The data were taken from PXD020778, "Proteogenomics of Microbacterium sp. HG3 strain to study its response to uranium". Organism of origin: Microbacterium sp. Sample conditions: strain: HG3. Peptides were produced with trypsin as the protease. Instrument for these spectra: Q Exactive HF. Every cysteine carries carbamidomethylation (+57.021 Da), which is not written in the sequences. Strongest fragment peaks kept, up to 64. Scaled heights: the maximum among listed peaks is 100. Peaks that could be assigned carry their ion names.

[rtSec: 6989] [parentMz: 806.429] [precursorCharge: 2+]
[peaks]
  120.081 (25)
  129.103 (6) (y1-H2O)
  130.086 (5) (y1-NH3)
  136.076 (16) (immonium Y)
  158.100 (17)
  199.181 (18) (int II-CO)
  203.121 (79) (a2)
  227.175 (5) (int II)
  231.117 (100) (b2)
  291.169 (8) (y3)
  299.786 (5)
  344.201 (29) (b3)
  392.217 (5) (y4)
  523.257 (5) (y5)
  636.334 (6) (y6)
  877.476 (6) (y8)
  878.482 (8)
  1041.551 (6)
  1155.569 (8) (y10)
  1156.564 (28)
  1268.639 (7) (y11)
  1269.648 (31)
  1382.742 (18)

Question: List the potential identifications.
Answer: MVIIDYLQLMTSGK
Estimated probability: 0.99

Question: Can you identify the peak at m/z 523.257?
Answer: Assignment for m/z 523.257: y5, i.e. the last 5 residues (MTSGK), charge 1+.

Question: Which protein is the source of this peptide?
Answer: Replicative DNA helicase (MLI01_02240, A0A4Y4B393, Microbacterium maritypicum), residues 327 to 340 (shared; other genes: 1).

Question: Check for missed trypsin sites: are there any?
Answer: There are none.

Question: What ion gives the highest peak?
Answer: The identity of the m/z 231.117 peak is b2: the first 2 residues (MV), charge 1+.